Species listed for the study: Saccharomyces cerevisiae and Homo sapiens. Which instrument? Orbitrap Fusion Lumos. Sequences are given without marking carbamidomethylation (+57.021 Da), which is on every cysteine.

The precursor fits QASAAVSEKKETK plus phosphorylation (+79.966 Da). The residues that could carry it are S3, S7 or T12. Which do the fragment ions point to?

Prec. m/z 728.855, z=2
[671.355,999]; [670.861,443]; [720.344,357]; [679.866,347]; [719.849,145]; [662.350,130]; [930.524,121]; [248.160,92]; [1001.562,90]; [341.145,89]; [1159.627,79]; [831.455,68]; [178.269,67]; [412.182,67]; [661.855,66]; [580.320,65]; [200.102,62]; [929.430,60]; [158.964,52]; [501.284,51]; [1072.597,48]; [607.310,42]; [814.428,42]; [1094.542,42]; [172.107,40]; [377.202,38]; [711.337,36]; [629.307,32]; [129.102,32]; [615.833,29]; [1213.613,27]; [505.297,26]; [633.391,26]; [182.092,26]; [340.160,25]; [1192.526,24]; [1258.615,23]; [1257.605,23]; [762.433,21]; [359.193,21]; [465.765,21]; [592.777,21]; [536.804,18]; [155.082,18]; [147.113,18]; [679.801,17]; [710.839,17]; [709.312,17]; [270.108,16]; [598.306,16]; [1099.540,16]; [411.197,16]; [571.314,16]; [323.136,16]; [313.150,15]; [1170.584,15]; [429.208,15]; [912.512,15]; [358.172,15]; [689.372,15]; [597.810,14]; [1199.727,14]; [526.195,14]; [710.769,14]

Localization to S7 is in line with y7 at 929.430, y9 at 1099.540 and y10 at 1170.584; localization to S3 is not. Evidence: y2 at 248.160, y3 at 377.202 and y4 at 505.297. Fits S7. Does not fit T12. S7 is the modified position, so the peptide reads QASAAVS(+79.97)EKKETK.

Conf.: 0.99
Annotated peaks: p-17^2+ at 720.34, p-98^2+ at 679.87, p-18^2+ at 719.85, y8-98 at 930.52, y2 at 248.16, y9-98 at 1001.56, b4-17 at 341.15, y11-98 at 1159.63, y7-98 at 831.46, b5-17 at 412.18, y11-98^2+ at 580.32, b2 at 200.10, y7 at 929.43, y9-98^2+ at 501.28, y10-98 at 1072.60, a2 at 172.11, y3 at 377.20, y11^2+ at 629.31, y1-18 at 129.10, y12-98^2+ at 615.83, y4 at 505.30, y5 at 633.39, b2-18 at 182.09, b4-18 at 340.16, b11-17 at 1192.53, y11 isotope at 1258.62, y11 at 1257.61, y6 at 762.43, y3-18 at 359.19, y8-98^2+ at 465.77, y10-98^2+ at 536.80, y1 at 147.11, b3-17 at 270.11, y9 at 1099.54, b5-18 at 411.20, y10 at 1170.58, b5 at 429.21, b4 at 358.17